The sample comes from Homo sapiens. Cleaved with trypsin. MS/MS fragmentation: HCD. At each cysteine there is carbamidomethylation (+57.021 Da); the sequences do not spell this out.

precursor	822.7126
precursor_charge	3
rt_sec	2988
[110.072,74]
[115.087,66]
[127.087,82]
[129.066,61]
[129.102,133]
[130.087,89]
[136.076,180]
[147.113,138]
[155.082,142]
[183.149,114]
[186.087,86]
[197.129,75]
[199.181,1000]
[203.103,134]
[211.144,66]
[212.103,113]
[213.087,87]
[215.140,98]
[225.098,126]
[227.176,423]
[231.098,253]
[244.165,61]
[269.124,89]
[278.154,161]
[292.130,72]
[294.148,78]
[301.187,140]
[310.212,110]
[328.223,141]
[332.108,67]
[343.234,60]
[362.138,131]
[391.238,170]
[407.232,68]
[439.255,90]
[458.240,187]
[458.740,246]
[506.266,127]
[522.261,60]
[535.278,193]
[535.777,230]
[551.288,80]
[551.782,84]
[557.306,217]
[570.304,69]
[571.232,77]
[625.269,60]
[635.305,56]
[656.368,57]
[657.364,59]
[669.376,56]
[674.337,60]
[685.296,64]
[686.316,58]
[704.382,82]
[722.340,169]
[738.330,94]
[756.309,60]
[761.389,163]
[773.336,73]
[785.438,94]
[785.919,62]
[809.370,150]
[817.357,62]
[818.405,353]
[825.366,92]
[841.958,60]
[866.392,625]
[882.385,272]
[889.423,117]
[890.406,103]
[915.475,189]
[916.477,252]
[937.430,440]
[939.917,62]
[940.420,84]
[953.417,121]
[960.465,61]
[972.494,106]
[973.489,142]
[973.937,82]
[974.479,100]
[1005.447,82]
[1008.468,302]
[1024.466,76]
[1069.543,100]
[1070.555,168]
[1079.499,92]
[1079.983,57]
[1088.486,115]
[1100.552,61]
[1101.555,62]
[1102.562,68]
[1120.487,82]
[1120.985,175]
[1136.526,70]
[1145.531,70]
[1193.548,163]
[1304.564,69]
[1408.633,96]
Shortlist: {"LLTEMVM[+15.9949]SHSQGGAAAGSSEDLMK": 0.65, "LLTEM[+15.9949]VMSHSQGGAAAGSSEDLMK": 0.30}
These differ only in where the modification sits.
Precursor neutral mass: 2465.116 Da
Peak identities (top candidate): 199.18 a2+, 866.39 y8+, 937.43 y9+, 227.18 b2+, 1008.47 y10+, 1120.99 y22++ isotope, 391.24 y3+, 722.34 y6+, 1193.55 y13+, 278.15 y2+, 809.37 y7+, 328.22 b3+, 147.11 y1+, 129.10 y1-H2O+, 362.14 int TEM, 506.27 y4+, 1088.49 y22-CH4SO++, 310.21 b3-H2O+, 1408.63 y15+, 1079.50 y11+, 439.26 b4-H2O+, 130.09 y1-NH3+, 186.09 int GGA, 940.42 y19++ isotope, 1005.45 y20++, 1120.49 y22++, 110.07 imm. H, 1136.53 y12+, 1145.53 b10+, 332.11 int SED, 939.92 y19++, 635.31 y5+